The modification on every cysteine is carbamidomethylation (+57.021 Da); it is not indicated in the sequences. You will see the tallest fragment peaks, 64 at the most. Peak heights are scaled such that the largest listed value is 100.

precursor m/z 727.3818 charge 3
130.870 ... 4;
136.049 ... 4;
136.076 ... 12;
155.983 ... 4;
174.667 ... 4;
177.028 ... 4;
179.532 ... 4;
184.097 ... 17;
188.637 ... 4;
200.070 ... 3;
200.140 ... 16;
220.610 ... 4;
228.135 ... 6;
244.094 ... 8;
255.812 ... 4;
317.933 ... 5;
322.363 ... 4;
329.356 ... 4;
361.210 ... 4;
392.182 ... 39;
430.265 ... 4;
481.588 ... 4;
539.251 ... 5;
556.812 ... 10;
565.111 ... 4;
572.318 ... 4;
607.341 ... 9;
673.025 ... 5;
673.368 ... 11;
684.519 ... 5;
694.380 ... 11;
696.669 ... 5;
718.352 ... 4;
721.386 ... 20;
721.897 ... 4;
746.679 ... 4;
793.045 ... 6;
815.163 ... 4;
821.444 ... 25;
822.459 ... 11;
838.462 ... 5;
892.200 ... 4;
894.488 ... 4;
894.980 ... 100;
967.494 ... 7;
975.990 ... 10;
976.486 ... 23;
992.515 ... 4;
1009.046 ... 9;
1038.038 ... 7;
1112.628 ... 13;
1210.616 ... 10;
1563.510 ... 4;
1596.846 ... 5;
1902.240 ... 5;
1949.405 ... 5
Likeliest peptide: YK(+100.02)FSLVETPGKNEAEIVR
Match confidence: 90%
Also possible: none in contention
Modified residues: succinylation on K2
Monoisotopic mass: 2179.1161 Da
Mass error: +3.4 ppm
Explained intensity: 50%
Backbone bonds with an ion: 6 of 17
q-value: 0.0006
Observed mass: 2179.124 Da
Ion assignments: y10+ = 1112.628, y10++ = 556.812, y11++ = 607.341, y13++ = 721.386, y15++ = 821.444, y16++ = 894.980, y17++ = 1009.046, y17+++ = 673.025, b2+ = 392.182, b3+ = 539.251, b7+ = 967.494, NE internal = 244.094, Imm-Y = 136.076

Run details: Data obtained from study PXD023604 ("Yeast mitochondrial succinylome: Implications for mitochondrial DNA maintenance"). Sample origin: Saccharomyces cerevisiae. Conditions of this sample: material: mitochondria (mitoplasts); genotype: wild type; extract: anti-succinyllysine enrichment. Protein cleavage by trypsin. The instrument was LTQ Orbitrap Elite, and the fragmentation method was HCD.